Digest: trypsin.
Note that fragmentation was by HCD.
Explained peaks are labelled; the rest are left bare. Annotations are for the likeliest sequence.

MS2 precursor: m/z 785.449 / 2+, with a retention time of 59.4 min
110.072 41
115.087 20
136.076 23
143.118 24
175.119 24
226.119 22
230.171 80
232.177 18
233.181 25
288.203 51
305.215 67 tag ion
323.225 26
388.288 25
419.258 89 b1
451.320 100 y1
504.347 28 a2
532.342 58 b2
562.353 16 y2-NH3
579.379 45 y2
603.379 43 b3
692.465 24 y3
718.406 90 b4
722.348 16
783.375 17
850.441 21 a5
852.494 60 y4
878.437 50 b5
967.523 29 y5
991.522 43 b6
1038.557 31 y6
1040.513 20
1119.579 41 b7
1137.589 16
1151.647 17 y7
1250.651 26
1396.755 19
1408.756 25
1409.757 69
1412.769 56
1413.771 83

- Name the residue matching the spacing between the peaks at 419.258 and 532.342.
  The gap is 113.084, which matches leucine or isoleucine (L/I), residue mass 113.084.

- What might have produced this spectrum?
  [TMTpro]-NLADC[Carbamidomethyl]LQK[TMTpro]
Conf.: 0.99
Competing matches: none in contention

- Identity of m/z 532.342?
  The annotation at m/z 532.342 is b2, which stands for the first 2 residues (NL), charge 1+.

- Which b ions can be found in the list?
  b1, b2, b3, b4, b5, b6 and b7.

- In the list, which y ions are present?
  y1, y2, y3, y4, y5, y6 and y7.